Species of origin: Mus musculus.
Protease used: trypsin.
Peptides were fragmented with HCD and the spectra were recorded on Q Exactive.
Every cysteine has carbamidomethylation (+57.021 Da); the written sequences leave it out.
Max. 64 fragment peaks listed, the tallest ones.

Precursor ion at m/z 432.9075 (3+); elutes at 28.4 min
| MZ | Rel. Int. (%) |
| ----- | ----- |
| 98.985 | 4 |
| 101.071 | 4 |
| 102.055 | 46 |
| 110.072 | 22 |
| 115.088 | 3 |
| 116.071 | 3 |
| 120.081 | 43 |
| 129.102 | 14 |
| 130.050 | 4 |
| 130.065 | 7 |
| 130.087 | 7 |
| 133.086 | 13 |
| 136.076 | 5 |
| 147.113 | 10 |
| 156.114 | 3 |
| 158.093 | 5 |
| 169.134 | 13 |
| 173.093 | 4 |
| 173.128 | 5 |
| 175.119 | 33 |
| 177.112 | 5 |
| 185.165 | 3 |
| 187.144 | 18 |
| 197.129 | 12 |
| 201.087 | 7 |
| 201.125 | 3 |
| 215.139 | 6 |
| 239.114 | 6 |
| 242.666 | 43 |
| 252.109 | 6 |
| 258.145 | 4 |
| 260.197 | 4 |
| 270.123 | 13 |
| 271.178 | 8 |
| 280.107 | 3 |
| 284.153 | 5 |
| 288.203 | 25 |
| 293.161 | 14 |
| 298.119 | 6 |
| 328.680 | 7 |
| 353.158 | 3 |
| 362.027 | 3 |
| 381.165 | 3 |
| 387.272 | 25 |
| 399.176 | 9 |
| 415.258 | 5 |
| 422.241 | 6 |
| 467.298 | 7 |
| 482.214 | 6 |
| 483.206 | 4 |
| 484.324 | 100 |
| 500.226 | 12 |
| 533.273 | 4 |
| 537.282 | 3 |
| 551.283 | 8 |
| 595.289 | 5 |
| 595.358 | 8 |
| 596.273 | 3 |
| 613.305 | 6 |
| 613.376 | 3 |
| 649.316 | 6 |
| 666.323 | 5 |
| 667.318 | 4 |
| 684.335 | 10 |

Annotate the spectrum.
- 175.119: y1
- 288.203: y2
- 387.272: y3
- 484.324: y4
- 242.666: y4++
- 399.176: b3
- 500.226: b4
- 613.305: b5
- 158.093: y1-NH3
- 271.178: y2-NH3
- 467.298: y4-NH3
- 595.358: y5-H2O
- 381.165: b3-H2O
- 482.214: b4-H2O
- 667.318: b6-NH3
- 169.134: int(PV-CO)
- 173.093: int(AE-CO)
- 187.144: int(TL-CO)
- 197.129: int(PV)
- 201.087: int(AE)
- 215.139: int(TL)
- 239.114: int(HT)
- 252.109: int(NH)
- 353.158: int(NHT)
- 102.055: E immonium
- 110.072: H immonium
- 120.081: F immonium

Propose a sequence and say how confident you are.
FNHTLAEPVLR (very strong, 99%)

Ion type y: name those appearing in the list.
y1, y2, y3 and y4.

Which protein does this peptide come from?
Chromodomain-helicase-DNA-binding protein 6 (Chd6, A3KFM7), residues 2424 to 2434.

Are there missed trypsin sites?
Count: 0.